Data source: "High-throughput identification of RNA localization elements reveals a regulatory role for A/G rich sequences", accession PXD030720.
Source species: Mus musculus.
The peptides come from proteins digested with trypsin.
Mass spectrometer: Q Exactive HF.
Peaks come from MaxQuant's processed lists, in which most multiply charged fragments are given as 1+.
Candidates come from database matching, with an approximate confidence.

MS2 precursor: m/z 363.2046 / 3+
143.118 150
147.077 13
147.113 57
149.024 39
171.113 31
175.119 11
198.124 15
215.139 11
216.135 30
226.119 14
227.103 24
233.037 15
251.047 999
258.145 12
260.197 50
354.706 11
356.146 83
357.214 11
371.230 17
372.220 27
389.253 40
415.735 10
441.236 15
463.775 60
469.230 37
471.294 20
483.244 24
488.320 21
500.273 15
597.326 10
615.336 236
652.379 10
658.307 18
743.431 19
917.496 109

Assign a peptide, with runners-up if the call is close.
AVSSKPEEIK, near certain, 99%

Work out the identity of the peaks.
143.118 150 a2
147.077 13 unassigned
147.113 57 y1
149.024 39 unassigned
171.113 31 b2
175.119 11 unassigned
198.124 15 unassigned
215.139 11 unassigned
216.135 30 unassigned
226.119 14 unassigned
227.103 24 unassigned
233.037 15 unassigned
251.047 999 unassigned
258.145 12 b3
260.197 50 y2
354.706 11 unassigned
356.146 83 internal PEE
357.214 11 unassigned
371.230 17 y3-H2O
372.220 27 y6^2
389.253 40 unassigned
415.735 10 y7^2
441.236 15 unassigned
463.775 60 unassigned
469.230 37 internal PEEI
471.294 20 unassigned
483.244 24 unassigned
488.320 21 unassigned
500.273 15 y4-H2O
597.326 10 y5-H2O
615.336 236 y5
652.379 10 unassigned
658.307 18 unassigned
743.431 19 y6
917.496 109 y8

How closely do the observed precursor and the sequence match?
The deviation from the calculated m/z of 363.2046 is -0.1 ppm.